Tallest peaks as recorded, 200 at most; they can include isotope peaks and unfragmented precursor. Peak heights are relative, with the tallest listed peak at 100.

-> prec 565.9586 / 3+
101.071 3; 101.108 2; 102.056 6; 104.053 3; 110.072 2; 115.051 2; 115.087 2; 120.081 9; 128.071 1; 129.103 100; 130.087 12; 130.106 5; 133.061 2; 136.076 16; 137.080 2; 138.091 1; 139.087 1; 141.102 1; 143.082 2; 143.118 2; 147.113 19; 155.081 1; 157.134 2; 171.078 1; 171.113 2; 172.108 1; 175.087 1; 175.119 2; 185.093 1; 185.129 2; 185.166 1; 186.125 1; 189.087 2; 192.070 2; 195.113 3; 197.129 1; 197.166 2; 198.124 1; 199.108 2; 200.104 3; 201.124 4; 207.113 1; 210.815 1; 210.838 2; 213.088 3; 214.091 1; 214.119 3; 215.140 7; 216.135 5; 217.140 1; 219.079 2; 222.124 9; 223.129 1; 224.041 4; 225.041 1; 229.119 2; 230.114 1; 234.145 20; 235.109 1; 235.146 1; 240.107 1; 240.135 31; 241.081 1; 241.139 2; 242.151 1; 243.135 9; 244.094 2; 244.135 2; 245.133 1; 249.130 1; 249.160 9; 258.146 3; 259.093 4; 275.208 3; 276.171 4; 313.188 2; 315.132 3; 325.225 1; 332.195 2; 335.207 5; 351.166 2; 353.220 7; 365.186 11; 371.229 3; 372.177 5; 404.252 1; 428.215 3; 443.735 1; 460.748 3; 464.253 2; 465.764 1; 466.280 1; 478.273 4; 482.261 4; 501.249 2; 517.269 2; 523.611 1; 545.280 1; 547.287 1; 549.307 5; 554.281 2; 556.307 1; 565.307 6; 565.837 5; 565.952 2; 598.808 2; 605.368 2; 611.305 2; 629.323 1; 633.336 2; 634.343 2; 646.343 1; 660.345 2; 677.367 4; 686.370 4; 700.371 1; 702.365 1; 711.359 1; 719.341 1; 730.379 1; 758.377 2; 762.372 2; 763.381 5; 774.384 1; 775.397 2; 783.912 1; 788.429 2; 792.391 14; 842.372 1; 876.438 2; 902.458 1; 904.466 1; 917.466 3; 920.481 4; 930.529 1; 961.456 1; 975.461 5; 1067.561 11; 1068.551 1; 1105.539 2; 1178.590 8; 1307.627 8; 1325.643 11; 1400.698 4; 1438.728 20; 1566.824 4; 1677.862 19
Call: EKLEEFKDQALMSK (very strong, 99%)
Mods: none
Monoisotopic mass: 1694.8549 Da
Precursor error: -0.6 ppm
Backbone bonds with an ion: 13 of 13
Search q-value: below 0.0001
Taxon: Bacillus subtilis
Order not shown by the fragments: none
Explained peaks:
  101.071 Q immonium
  101.108 K immonium
  102.056 a1
  104.053 M immonium
  120.081 F immonium
  129.103 y1-18
  130.087 y1-17
  130.106 y1-18+i
  147.113 y1
  157.134 int AL-28
  172.108 int QA-28
  185.129 int AL
  200.104 int QA
  215.140 int LE-28
  216.135 y2-18
  217.140 int LM-28
  219.079 int MS
  234.145 y2
  235.146 y2+i
  240.135 b2-18
  241.081 int EE-18
  241.139 b2-18+i
  243.135 int LE
  244.094 int DQ
  245.133 int LM
  258.146 b2
  259.093 int EE
  276.171 int FK
  313.188 int QAL
  315.132 int DQA
  353.220 b3-18
  365.186 y3
  371.229 b3
  372.177 int LEE
  428.215 int DQAL
  443.735 b7-18(2+)
  460.748 y8(2+)
  478.273 y4
  482.261 b4-18
  501.249 b8-18(2+)
  549.307 y5
  598.808 y10(2+)
  611.305 b5-18
  660.345 y6-17
  677.367 y6
  711.359 y12-17(2+)
  758.377 b6-18
  774.384 y7-18
  783.912 y13(2+)
  792.391 y7
  920.481 y8
  1067.561 y9
  1178.590 y10-18
  1307.627 y11-18
  1325.643 y11
  1438.728 y12
  1566.824 y13

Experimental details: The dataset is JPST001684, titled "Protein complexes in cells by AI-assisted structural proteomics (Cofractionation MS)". Organism: Bacillus subtilis subsp. subtilis str. 168. Protein cleavage by trypsin. Run on Q Exactive.